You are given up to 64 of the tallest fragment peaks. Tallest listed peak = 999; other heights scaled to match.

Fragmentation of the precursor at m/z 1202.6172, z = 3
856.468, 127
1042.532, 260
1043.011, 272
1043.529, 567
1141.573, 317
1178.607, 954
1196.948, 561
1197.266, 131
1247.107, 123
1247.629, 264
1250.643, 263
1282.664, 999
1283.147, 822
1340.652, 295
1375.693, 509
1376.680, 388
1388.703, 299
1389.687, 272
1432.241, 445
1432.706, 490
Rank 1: AIATEEKLADAHPAEDLLSLEGMDKDLAAELAVR
Est. probability: 60%
Explained peaks: 1282.664 = y24++ | 1178.607 = y22++ | 1196.948 = parent-NH3+++ | 1375.693 = y26++ | 1432.241 = y27++ | 1388.703 = y13 | 1250.643 = b12 | 1042.532 = b10 | 856.468 = b8

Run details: Species of origin: Pseudomonas putida KT2440. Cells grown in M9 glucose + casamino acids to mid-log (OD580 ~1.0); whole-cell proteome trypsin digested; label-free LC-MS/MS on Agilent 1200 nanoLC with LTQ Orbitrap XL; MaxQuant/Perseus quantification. Recorded for this sample: strain: PaW85 (KT2440 isogenic); material: whole cells; genotype: wild type; medium: M9 glucose + casamino acids; time: mid-log phase. Peptides were produced with trypsin as the protease. The experiment used LTQ Orbitrap XL as its mass spectrometer.